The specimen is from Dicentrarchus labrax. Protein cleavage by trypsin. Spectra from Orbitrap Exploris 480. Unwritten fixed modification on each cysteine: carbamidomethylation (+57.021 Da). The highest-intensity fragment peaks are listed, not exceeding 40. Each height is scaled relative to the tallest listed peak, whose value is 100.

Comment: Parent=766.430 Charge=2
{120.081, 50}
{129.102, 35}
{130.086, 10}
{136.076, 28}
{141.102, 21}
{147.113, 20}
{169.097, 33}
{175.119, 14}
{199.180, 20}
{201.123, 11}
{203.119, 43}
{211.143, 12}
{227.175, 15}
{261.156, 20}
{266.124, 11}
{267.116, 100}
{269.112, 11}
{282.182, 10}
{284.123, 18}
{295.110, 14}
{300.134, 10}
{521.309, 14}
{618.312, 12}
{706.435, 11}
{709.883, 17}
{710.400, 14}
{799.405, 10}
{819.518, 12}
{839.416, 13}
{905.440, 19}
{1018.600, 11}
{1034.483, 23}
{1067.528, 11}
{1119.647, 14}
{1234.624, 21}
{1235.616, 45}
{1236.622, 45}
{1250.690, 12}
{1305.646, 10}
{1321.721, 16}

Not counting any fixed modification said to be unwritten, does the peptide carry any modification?
No, nothing to report.

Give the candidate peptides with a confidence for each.
IPAMTDAVLVFINK 0.99

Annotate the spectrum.
  120.08 imm F
  129.10 y1-H2O
  130.09 y1-NH3
  147.11 y1
  211.14 b2
  261.16 y2
  282.18 b3
  521.31 y4
  709.88 y13++
  799.41 b8
  1018.60 y9
  1119.65 y10
  1250.69 y11
  1321.72 y12

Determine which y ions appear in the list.
y1, y2, y4, y9, y10, y11, y12 and y13.

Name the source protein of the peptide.
Apolipoprotein Ba (apoba, A0A8C4DSJ0), residues 4062 to 4075.

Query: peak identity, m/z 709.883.
What appears at m/z 709.883 is y13++, namely the last 13 residues (PAMTDAVLVFINK), charge 2+.